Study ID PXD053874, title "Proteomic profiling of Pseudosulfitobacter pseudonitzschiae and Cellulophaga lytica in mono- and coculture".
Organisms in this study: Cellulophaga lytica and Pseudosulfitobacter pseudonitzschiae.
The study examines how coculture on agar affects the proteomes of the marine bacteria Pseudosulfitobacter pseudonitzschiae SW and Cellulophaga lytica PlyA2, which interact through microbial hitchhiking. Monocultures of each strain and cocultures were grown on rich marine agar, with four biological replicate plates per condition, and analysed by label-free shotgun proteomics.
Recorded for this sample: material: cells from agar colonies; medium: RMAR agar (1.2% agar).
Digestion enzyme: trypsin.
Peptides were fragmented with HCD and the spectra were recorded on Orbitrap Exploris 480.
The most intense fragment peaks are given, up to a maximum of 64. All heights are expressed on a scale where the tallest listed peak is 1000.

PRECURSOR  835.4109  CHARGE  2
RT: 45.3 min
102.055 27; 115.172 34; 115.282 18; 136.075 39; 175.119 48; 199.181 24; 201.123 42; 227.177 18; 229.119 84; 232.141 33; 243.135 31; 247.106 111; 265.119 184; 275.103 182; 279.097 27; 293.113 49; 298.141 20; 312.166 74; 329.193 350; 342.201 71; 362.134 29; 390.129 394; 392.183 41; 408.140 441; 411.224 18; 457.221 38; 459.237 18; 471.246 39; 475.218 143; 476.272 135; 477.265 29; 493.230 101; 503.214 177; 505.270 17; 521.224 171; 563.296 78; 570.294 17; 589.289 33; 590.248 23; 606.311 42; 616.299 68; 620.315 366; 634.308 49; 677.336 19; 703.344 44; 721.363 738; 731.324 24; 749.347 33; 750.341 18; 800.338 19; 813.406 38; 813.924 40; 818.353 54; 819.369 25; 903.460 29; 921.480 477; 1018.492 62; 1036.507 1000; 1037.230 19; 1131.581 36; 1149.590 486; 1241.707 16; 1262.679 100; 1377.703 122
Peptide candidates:
* EYDLLDSITGSFPGR [near certain]
Precursor mass error: +4.6 ppm
Matched intensity: 86%
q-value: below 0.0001
Species: Cellulophaga lytica
Marked peaks: 175.119 y1, 232.141 y2, 329.193 y3, 563.296 y5, 620.315 y6, 721.363 y7, 921.480 y9, 1036.507 y10, 1149.590 y11, 1262.679 y12, 1377.703 y13, 293.113 b2, 408.140 b3, 521.224 b4, 634.308 b5, 312.166 y3-NH3, 459.237 y4-NH3, 1018.492 y10-H2O, 1131.581 y11-H2O, 275.103 b2-H2O, 390.129 b3-H2O, 503.214 b4-H2O, 616.299 b5-H2O, 731.324 b6-H2O, 818.353 b7-H2O, 102.055 a1, 265.119 a2, 493.230 a4, 606.311 a5, 199.181 LL-CO internal, 201.123 SI internal, 227.177 LL internal, 229.119 DL internal, 279.097 YD internal, 342.201 DLL internal, 392.183 YDL internal, 505.270 YDLL internal, 136.075 Imm-Y